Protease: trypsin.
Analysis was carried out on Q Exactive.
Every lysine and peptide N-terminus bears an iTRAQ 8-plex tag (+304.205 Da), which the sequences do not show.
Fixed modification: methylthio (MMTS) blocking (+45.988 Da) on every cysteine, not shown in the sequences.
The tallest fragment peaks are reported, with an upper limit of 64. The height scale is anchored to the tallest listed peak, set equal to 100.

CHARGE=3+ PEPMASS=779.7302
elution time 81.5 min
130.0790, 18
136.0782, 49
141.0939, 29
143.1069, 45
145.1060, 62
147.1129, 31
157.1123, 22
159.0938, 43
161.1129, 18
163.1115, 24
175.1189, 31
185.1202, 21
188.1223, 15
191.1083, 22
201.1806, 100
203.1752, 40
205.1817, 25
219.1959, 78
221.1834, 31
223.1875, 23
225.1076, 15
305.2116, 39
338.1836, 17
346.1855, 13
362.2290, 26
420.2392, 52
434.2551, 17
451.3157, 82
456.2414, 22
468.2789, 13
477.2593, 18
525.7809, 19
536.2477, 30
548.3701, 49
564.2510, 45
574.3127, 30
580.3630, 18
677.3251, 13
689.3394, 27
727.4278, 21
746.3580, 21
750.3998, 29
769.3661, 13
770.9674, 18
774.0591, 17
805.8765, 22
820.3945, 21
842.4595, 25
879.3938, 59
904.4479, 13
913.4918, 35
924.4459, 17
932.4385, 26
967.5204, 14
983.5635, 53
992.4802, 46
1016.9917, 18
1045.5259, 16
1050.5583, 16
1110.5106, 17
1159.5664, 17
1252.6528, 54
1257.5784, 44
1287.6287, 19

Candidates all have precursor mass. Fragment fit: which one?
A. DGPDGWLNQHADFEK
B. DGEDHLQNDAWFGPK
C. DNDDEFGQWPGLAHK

Which one? A, DGPDGWLNQHADFEK.

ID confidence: 0.99
Peak assignments: 159.0938 = imm. W | 305.2116 = tag ion | 420.2392 = b1 | 451.3157 = y1 | 477.2593 = b2 | 525.7809 = y6++ | 574.3127 = b3 | 580.3630 = y2 | 689.3394 = b4 | 727.4278 = y3 | 746.3580 = b5 | 774.0591 = prec-NH3+++ | 805.8765 = b12++ | 842.4595 = y4 | 904.4479 = a6 | 913.4918 = y5 | 932.4385 = b6 | 1045.5259 = b7 | 1050.5583 = y6 | 1159.5664 = b8 | 1287.6287 = b9